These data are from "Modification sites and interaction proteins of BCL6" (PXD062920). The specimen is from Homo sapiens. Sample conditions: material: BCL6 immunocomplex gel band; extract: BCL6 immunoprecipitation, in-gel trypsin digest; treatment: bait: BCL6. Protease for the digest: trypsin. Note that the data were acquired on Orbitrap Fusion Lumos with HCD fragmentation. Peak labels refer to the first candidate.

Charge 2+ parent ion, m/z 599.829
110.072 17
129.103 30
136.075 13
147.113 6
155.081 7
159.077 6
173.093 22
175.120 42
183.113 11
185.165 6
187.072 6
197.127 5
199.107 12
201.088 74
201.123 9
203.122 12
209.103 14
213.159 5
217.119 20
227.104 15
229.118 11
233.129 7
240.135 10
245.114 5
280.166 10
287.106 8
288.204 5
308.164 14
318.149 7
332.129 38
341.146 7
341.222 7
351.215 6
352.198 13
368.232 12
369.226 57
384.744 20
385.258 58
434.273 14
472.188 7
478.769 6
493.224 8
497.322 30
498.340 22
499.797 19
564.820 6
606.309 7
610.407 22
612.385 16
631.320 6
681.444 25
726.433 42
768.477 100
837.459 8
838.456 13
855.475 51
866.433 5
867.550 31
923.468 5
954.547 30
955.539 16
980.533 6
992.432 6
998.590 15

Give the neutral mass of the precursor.
1197.643 Da, from (m/z − 1.00728) × 2.

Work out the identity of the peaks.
[(175.12, "y1 +R"), (369.23, "y3 +PP"), (497.32, "y4 +K"), (610.41, "y5 +I"), (681.44, "y6 +A"), (341.22, "y6^2"), (768.48, "y7 +S"), (384.74, "y7^2"), (867.55, "y8 +V"), (434.27, "y8^2"), (998.59, "y9 +M"), (499.80, "y9^2"), (201.09, "b2 +AE"), (332.13, "b3 +M"), (351.22, "y3-H2O"), (352.20, "y3-NH3"), (173.09, "a2"), (159.08, "int. SA"), (318.15, "int. MVS")]

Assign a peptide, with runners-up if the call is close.
AEMVSAIKPPR
Probability: 0.90
Close rivals: nothing close